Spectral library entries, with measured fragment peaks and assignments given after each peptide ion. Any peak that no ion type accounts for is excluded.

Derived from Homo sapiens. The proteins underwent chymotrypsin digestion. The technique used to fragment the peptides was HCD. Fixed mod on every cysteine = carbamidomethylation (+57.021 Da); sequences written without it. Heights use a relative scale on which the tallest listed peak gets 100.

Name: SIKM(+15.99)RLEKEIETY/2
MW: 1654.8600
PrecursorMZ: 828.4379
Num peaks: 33
173.129 12 a2
182.082 11 y1
201.124 4 b2
231.098 4 int(ET)
243.135 4 int(LE)
283.130 15 y2
394.162 5 y3-H2O
412.173 3 y3
500.273 3 int(LEKE)
501.793 3 b8^2+
557.310 8 b9-H2O^2+
566.315 14 b9^2+
622.857 26 b10^2+
678.373 5 b11-H2O^2+
687.379 52 b11^2+
696.383 5 y11-CH4SO^2+
728.381 6 y11^2+
728.896 13 b12-H2O^2+
737.902 37 b12^2+
745.441 3 b6
782.396 6 y6
796.440 100 parent-CH4SO^2+
810.484 7 b7-CH4SO
819.434 23 parent-H2O^2+
874.484 14 b7
938.580 8 b8-CH4SO
1002.579 9 b8
1067.623 10 b9-CH4SO
1131.622 12 b9
1180.708 7 b10-CH4SO
1244.706 11 b10
1309.751 6 b11-CH4SO
1373.749 6 b11
Confidence: 0.99

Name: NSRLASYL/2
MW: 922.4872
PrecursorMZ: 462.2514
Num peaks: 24
132.102 69 y1
136.076 100 imm. Y
223.108 18 int(SY-CO)
251.103 8 int(SY)
295.166 21 y2
306.168 4 b6-H2O^2+
341.158 3 b3-NH3
358.184 9 b3
443.274 3 a4
454.243 16 b4-NH3
471.269 5 b4
514.311 9 a5
525.280 4 b5-NH3
542.306 25 b5
601.344 17 a6
611.328 41 b6-H2O
612.311 5 b6-NH3
629.339 82 b6
722.422 5 y6
764.407 58 a7
774.391 8 b7-H2O
775.377 16 b7-NH3
792.402 65 b7
809.454 6 y7
Confidence: 0.99